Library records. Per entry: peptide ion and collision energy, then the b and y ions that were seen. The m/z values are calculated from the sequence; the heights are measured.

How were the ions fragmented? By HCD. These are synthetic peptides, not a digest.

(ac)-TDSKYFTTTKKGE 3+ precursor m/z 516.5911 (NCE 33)
BEGIN PEAKS
148.060, int 52 <y1>
205.082, int 8 <y2>
259.092, int 15 <b2>
281.663, int 24 <y5++>
332.187, int 27 <y6++>
333.177, int 100 <y3>
382.711, int 16 <y7++>
461.272, int 53 <y4>
474.219, int 15 <b4>
537.777, int 21 <y9++>
562.320, int 67 <y5>
601.824, int 16 <y10++>
637.283, int 75 <b5>
645.340, int 46 <y11++>
663.367, int 81 <y6>
702.854, int 51 <y12++>
764.415, int 54 <y7>
784.351, int 21 <b6>
911.483, int 28 <y8>
1074.547, int 21 <y9>
END PEAKS

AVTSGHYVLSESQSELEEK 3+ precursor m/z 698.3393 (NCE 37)
BEGIN PEAKS
147.113, int 32 <y1>
171.113, int 75 <b2>
272.160, int 9 <b3>
276.155, int 66 <y2>
358.672, int 2 <b7++>
405.198, int 39 <y3>
464.748, int 2 <b9++>
508.264, int 3 <b10++>
553.273, int 43 <b6>
647.325, int 32 <y5>
689.341, int 8 <y12++>
716.336, int 79 <b7>
734.357, int 100 <y6>
815.405, int 69 <b8>
862.415, int 17 <y7>
928.489, int 29 <b9>
949.447, int 43 <y8>
961.953, int 2 <y17++>
1015.521, int 8 <b10>
1078.490, int 10 <y9>
1144.563, int 4 <b11>
1165.522, int 21 <y10>
1231.595, int 2 <b12>
1278.606, int 11 <y11>
1377.674, int 6 <y12>
1540.738, int 5 <y13>
END PEAKS

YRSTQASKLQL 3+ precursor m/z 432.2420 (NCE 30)
BEGIN PEAKS
132.102, int 53 <y1>
254.629, int 11 <b4++>
260.160, int 15 <y2>
318.659, int 23 <b5++>
320.172, int 36 <b2>
354.177, int 9 <b6++>
373.245, int 11 <y3>
407.204, int 19 <b3>
501.340, int 18 <y4>
508.251, int 100 <b4>
518.283, int 25 <b9++>
566.328, int 5 <y10++>
582.312, int 8 <b10++>
588.372, int 67 <y5>
636.310, int 77 <b5>
659.409, int 69 <y6>
707.347, int 21 <b6>
794.379, int 17 <b7>
922.474, int 6 <b8>
END PEAKS

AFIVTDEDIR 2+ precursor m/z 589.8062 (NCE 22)
BEGIN PEAKS
175.119, int 4 <y1>
219.113, int 87 <b2>
288.203, int 15 <y2>
332.197, int 83 <b3>
403.230, int 2 <y3>
424.211, int 3 <y7++>
431.265, int 24 <b4>
480.753, int 33 <y8++>
532.273, int 6 <y4>
554.288, int 5 <y9++>
647.299, int 24 <y5>
748.347, int 100 <y6>
847.416, int 90 <y7>
891.409, int 2 <b8>
960.500, int 38 <y8>
END PEAKS

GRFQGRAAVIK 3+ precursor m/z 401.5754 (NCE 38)
BEGIN PEAKS
147.113, int 49 <y1>
214.130, int 7 <b2>
260.197, int 7 <y2>
351.693, int 44 <b6++>
361.198, int 4 <b3>
387.212, int 31 <b7++>
422.730, int 100 <b8++>
472.265, int 24 <b9++>
489.257, int 6 <b4>
546.278, int 10 <b5>
844.454, int 12 <b8>
943.522, int 4 <b9>
END PEAKS

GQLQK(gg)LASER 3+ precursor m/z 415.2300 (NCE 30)
BEGIN PEAKS
175.119, int 16 <y1>
186.087, int 38 <b2>
299.171, int 10 <b3>
304.162, int 6 <y2>
335.188, int 2 <b5++>
391.194, int 48 <y3>
409.230, int 7 <y6++>
427.230, int 3 <b4>
462.231, int 100 <y4>
529.801, int 4 <y8++>
575.315, int 41 <y5>
669.368, int 7 <b5>
782.452, int 1 <b6>
817.453, int 17 <y6>
945.511, int 2 <y7>
END PEAKS

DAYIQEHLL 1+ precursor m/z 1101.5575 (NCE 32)
BEGIN PEAKS
350.135, int 72 <b3>
382.245, int 70 <y3>
463.219, int 38 <b4>
511.287, int 17 <y4>
591.277, int 17 <b5>
639.346, int 14 <y5>
720.320, int 47 <b6>
857.379, int 100 <b7>
970.463, int 65 <b8>
END PEAKS

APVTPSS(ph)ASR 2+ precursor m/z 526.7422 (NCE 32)
BEGIN PEAKS
169.097, int 86 <b2>
175.119, int 21 <y1>
262.151, int 6 <y2>
268.166, int 41 <b3>
333.188, int 11 <y3>
342.639, int 28 <y6++>
369.213, int 48 <b4>
393.163, int 16 <y7++>
491.224, int 53 <y9++>
500.186, int 7 <y4>
587.219, int 5 <y5>
684.271, int 100 <y6>
785.319, int 64 <y7>
884.387, int 35 <y8>
981.440, int 2 <y9>
END PEAKS

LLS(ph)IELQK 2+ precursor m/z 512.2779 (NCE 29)
BEGIN PEAKS
147.113, int 34 <y1>
227.175, int 42 <b2>
275.171, int 18 <y2>
388.255, int 24 <y3>
394.174, int 10 <b3>
455.736, int 7 <y7++>
517.298, int 43 <y4>
630.382, int 23 <y5>
797.380, int 100 <y6>
910.465, int 13 <y7>
END PEAKS

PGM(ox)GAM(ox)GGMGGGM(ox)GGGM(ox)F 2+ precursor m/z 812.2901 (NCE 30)
BEGIN PEAKS
155.081, int 7 <b2>
166.086, int 10 <y1>
302.117, int 46 <b3>
313.122, int 100 <y2>
359.138, int 30 <b4>
370.143, int 26 <y3>
427.165, int 10 <y4>
430.175, int 49 <b5>
484.186, int 59 <y5>
577.211, int 38 <b6>
631.221, int 20 <y6>
688.243, int 21 <y7>
691.254, int 13 <b8>
745.264, int 11 <y8>
802.286, int 38 <y9>
822.294, int 72 <b9>
879.316, int 22 <b10>
936.337, int 18 <b11>
993.359, int 56 <b12>
1047.369, int 16 <y12>
1140.394, int 30 <b13>
1311.458, int 21 <b16>
END PEAKS

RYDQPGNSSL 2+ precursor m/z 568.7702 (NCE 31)
BEGIN PEAKS
132.102, int 15 <y1>
219.134, int 26 <y2>
306.166, int 6 <y3>
359.169, int 4 <b6++>
435.199, int 35 <b3>
459.707, int 12 <b8++>
563.257, int 100 <b4>
574.283, int 23 <y6>
717.331, int 32 <b6>
831.374, int 45 <b7>
918.406, int 20 <b8>
1005.438, int 17 <b9>
END PEAKS

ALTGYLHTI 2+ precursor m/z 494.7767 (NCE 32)
BEGIN PEAKS
132.102, int 12 <y1>
185.128, int 100 <b2>
233.150, int 22 <y2>
242.150, int 4 <y4++>
286.176, int 12 <b3>
323.682, int 3 <y5++>
352.192, int 77 <y6++>
370.208, int 98 <y3>
402.716, int 7 <y7++>
429.229, int 6 <b8++>
483.293, int 20 <y4>
646.356, int 26 <y5>
703.377, int 58 <y6>
804.425, int 97 <y7>
END PEAKS

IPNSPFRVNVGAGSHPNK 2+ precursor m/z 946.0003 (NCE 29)
BEGIN PEAKS
147.113, int 3 <y1>
261.156, int 8 <y2>
358.208, int 100 <y3>
412.219, int 6 <b4>
495.267, int 6 <y4>
639.321, int 5 <y6>
698.870, int 3 <b14++>
767.379, int 34 <y8>
783.910, int 4 <y15++>
815.926, int 7 <b16++>
872.948, int 30 <b17++>
889.458, int 34 <y17++>
980.491, int 6 <y10>
1025.553, int 5 <b9>
1124.621, int 8 <b10>
1252.680, int 9 <b12>
1309.701, int 5 <b13>
1396.733, int 19 <b14>
1533.792, int 54 <b15>
END PEAKS

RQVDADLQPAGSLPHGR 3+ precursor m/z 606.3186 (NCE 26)
BEGIN PEAKS
232.140, int 3 <y2>
233.630, int 5 <y4++>
290.172, int 1 <y5++>
343.167, int 8 <b6++>
362.198, int 3 <y7++>
369.199, int 2 <y3>
384.235, int 3 <b3>
399.709, int 20 <b7++>
446.243, int 97 <y9++>
463.738, int 7 <b8++>
466.252, int 29 <y4>
499.262, int 4 <b4>
510.273, int 2 <y10++>
512.265, int 5 <b9++>
547.783, int 2 <b10++>
570.299, int 5 <b5>
576.294, int 2 <b11++>
579.336, int 4 <y5>
619.810, int 2 <b12++>
666.368, int 5 <y6>
685.326, int 71 <b6>
723.390, int 28 <y7>
793.408, int 1 <b15++>
794.427, int 13 <y8>
798.410, int 36 <b7>
891.480, int 100 <y9>
926.469, int 69 <b8>
1351.696, int 1 <b13>
END PEAKS